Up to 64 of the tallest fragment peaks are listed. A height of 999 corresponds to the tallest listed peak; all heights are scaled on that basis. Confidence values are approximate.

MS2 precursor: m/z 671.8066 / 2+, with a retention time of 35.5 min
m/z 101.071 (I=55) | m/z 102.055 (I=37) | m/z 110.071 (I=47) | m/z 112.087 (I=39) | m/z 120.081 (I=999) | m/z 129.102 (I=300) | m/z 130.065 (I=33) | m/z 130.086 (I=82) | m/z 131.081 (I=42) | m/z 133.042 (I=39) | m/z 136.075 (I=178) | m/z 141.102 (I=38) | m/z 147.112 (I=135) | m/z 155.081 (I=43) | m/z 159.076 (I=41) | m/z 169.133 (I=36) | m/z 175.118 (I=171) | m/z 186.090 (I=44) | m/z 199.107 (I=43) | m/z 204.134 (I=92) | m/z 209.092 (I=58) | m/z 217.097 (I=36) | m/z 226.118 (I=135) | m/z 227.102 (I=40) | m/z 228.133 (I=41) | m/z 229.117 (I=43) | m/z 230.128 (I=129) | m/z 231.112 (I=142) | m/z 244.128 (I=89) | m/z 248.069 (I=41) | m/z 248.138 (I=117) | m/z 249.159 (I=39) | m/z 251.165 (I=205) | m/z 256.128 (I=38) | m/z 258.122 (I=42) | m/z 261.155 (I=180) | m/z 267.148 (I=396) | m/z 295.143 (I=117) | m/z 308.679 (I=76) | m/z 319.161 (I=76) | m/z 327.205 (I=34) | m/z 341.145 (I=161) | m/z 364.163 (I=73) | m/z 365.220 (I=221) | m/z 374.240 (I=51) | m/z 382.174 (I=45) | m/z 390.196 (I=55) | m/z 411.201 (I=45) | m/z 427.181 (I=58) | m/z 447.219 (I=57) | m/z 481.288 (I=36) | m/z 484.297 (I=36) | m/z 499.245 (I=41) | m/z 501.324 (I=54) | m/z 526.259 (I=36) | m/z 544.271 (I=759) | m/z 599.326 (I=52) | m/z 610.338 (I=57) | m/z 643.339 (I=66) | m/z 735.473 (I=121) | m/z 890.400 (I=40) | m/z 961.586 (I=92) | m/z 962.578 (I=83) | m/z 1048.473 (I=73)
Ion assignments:
m/z 147.112: y1 +K
m/z 319.161: y2 +D(+57.02)
m/z 390.196: y3 +A
m/z 447.219: y4 +G
m/z 544.271: y5 +P
m/z 643.339: y6 +V
m/z 890.400: y8 +SC(+57.02)
m/z 1048.473: y10 +SA
m/z 295.143: b2 +FF
m/z 382.174: b3 +S
m/z 129.102: y1-H2O
m/z 130.086: y1-NH3
m/z 526.259: y5-H2O
m/z 364.163: b3-H2O
m/z 267.148: a2
m/z 131.081: internal SA-CO
m/z 155.081: internal PG
m/z 159.076: internal SA
m/z 226.118: internal PGA
m/z 248.069: internal SC(+57.02)
m/z 120.081: imm F
m/z 133.042: imm C(cam)
Top candidate: FFSASC(+57.02)VPGAD(+57.02)K
How sure: 75%
Could also be: something unlisted [25%]
Observed mass: 1341.599 Da

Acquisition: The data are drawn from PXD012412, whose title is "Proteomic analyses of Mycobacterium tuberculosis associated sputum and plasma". The study covers Mycobacterium tuberculosis and Homo sapiens. Recorded for this sample: extract: FASP tryptic digest. The proteins were cleaved with trypsin. Setup: Q Exactive, HCD.